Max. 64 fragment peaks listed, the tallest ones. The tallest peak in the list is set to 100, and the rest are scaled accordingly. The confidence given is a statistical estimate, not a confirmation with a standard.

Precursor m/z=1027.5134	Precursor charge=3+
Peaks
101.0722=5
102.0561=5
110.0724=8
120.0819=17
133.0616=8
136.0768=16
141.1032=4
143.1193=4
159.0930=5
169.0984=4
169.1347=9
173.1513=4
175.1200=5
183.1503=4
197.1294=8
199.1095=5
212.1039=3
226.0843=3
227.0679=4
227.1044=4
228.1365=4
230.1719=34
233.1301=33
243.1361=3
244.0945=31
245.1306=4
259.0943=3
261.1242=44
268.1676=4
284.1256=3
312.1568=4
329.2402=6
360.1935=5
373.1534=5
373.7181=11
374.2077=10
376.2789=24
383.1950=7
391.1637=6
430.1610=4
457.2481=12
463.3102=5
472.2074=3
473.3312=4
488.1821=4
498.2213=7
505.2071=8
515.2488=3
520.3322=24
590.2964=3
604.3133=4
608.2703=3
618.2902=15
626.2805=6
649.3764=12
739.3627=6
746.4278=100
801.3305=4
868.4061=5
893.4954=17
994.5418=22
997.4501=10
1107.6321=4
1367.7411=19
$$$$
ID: DQFNLPVADDQLEEVPYITFPEGSK[+229.1629], moderate, 65%; alternatively DQFNIPVADDQLEEVPYITFPEGSK[+229.1629], very weak, 30%
Leucine and isoleucine cannot be told apart here.
Measured neutral mass: 3079.518 Da
Marked peaks for the leading candidate: 101.0722 = immonium Q; 102.0561 = immonium E; 120.0819 = immonium F; 136.0768 = immonium Y; 169.1347 = internal PV-CO; 197.1294 = internal PV; 199.1095 = internal PE-CO; 226.0843 = b2-H2O; 227.0679 = b2-NH3; 227.1044 = internal PE; 228.1365 = internal NL; 230.1719 = intact tag; 233.1301 = internal PY-CO; 243.1361 = internal LE; 244.0945 = b2; 245.1306 = internal FP; 259.0943 = internal EE; 261.1242 = internal PY; 268.1676 = internal PVA; 284.1256 = internal PEG; 360.1935 = internal VPY; 373.1534 = b3-H2O; 373.7181 = y5^2; 374.2077 = internal PYI; 376.2789 = y1; 383.1950 = internal PVAD; 391.1637 = b3; 430.1610 = internal ADDQ; 463.3102 = y2; 472.2074 = internal DDQL; 488.1821 = b4-NH3; 498.2213 = internal PVADD; 505.2071 = b4; 520.3322 = y3; 590.2964 = a5; 618.2902 = b5; 626.2805 = internal PVADDQ; 649.3764 = y4; 746.4278 = y5; 893.4954 = y6; 994.5418 = y7; 1107.6321 = y8; 1367.7411 = y10

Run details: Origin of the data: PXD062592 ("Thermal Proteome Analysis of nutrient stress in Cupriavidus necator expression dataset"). The sample derives from Cupriavidus necator H16. Protease: trypsin. Acquired on Q Exactive. Fragment peaks have been charge-reduced to 1+ wherever their charge could be determined.